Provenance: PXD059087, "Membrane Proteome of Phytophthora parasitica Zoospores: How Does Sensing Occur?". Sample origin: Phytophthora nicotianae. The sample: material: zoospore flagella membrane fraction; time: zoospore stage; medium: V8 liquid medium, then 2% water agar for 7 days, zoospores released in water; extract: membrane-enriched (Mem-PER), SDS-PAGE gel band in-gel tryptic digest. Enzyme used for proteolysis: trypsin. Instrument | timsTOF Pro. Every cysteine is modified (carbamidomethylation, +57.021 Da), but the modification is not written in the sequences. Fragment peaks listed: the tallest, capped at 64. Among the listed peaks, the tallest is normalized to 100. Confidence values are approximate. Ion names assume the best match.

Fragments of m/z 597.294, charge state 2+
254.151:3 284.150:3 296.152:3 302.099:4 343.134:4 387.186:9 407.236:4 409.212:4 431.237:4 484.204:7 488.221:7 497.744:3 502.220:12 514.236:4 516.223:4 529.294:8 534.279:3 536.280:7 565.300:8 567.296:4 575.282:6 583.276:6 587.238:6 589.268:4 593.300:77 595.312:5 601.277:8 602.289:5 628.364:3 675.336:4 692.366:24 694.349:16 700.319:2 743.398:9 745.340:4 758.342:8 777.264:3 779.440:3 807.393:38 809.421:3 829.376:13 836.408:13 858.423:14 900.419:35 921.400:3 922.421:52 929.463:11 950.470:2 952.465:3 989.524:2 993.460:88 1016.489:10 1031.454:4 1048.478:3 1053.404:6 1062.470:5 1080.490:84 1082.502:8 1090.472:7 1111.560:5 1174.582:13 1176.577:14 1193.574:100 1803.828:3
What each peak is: p = 1193.574, y9 = 993.460, y10 = 1080.490, y5 = 593.300, y8 = 922.421, y7 = 807.393, b9 = 900.419, y6 = 692.366, y8-CH4SO = 858.423, b5 = 502.220, y9-CH4SO = 929.463, y10-CH4SO = 1016.489, b4 = 387.186, y7-CH4SO = 743.398, b6 = 601.277, y9-H2O^2 = 488.221, y4 = 536.280, b5-H2O = 484.204, b6-H2O = 583.276, y5-H2O = 575.282, y10-H2O = 1062.470, y3 = 407.236, ADD internal = 302.099, y6-NH3 = 675.336, y6-CH4SO = 628.364, b3-H2O = 254.151
Top candidate: LSADDVGELM(+15.99)K
How sure: very high
Elemental formula: C49H84N12O20S
Theoretical neutral mass: 1192.5646 Da
Share of listed intensity explained: 75%
Cleavages seen: 9 of 10
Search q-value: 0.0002
Protein's organism: Phytophthora nicotianae